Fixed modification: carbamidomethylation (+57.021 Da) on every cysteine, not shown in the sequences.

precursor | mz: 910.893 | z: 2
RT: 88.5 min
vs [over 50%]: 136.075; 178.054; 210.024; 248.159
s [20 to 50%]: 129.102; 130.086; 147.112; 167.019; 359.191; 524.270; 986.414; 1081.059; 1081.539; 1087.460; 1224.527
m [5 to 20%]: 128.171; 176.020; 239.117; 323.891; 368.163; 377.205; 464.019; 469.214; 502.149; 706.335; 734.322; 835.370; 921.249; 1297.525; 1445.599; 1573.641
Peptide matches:
1. FGYTQHTTMDDFETK (confident, 99%)
Molecular formula: C80H113N19O28S
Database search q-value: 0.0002
Peaks accounted for: 147.112 y1+; 248.159 y2+; 377.205 y3+; 524.270 y4+; 986.414 y8+; 1087.460 y9+; 1224.527 y10+; 368.163 b3+; 469.214 b4+; 734.322 b6+; 835.370 b7+; 1297.525 b11+; 1573.641 b13+; 129.102 y1-H2O+; 130.086 y1-NH3+; 359.191 y3-H2O+; 706.335 a6+; 136.075 immonium Y

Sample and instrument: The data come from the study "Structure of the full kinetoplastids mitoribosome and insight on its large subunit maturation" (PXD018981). The study's record names Leishmania tarentolae and Trypanosoma cruzi cruzi. Cryo-EM study of mitoribosomes purified from the kinetoplastid parasites Leishmania tarentolae and Trypanosoma cruzi. Proteomics of the purified mitoribosome samples identifies their protein composition. The two species are analysed separately, without a treatment comparison. The protein sample was treated with trypsin for digestion. MS/MS acquired on Q Exactive.